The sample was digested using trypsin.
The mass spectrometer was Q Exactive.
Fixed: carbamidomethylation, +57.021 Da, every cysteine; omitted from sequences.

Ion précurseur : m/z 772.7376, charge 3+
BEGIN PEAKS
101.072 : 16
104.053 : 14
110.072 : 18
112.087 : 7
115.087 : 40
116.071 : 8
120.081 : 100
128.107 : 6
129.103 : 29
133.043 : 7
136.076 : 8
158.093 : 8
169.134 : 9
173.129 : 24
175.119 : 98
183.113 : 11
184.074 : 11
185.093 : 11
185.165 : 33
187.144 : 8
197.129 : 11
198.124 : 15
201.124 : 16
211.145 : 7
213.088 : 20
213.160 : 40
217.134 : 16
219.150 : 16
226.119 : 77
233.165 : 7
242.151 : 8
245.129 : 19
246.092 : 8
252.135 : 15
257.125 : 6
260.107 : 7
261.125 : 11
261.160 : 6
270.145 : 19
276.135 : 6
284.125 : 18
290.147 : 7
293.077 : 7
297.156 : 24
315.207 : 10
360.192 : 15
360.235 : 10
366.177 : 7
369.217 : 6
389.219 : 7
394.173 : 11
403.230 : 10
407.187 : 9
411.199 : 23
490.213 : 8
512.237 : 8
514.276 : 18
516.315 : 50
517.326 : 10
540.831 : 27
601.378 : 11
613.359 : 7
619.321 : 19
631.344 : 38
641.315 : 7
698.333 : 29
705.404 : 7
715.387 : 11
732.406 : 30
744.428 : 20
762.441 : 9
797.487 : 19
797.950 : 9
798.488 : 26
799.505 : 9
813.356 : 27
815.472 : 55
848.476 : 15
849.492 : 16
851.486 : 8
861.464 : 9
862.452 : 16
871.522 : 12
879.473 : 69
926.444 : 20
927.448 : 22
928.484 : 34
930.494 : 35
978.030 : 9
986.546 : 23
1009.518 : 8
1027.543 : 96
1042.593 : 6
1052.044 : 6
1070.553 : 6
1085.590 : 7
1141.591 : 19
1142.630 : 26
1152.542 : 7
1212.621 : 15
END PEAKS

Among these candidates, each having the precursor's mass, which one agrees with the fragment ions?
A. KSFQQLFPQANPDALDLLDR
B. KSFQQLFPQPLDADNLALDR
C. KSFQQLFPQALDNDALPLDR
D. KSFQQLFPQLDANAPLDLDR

Choose A, KSFQQLFPQANPDALDLLDR. Per candidate, the matched b and y ions number 15 for A, 8 for B, 9 for C and 8 for D.

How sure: 99%
Labelled peaks: 175.119 is y1, 290.147 is y2, 403.230 is y3, 516.315 is y4, 631.344 is y5, 744.428 is y6, 815.472 is y7, 930.494 is y8, 1027.543 is y9, 514.276 is y9^2, 1141.591 is y10, 1212.621 is y11, 619.321 is b5, 732.406 is b6, 879.473 is b7, 158.093 is y1-NH3, 198.124 is b2-H2O, 715.387 is b6-NH3, 861.464 is b7-H2O, 862.452 is b7-NH3, 284.125 is PDA internal, 297.156 is PQA internal, 389.219 is QLF internal, 411.199 is PQAN internal, 512.237 is PDALD internal, 101.072 is immonium Q, 112.087 is immonium R-NH3, 120.081 is immonium F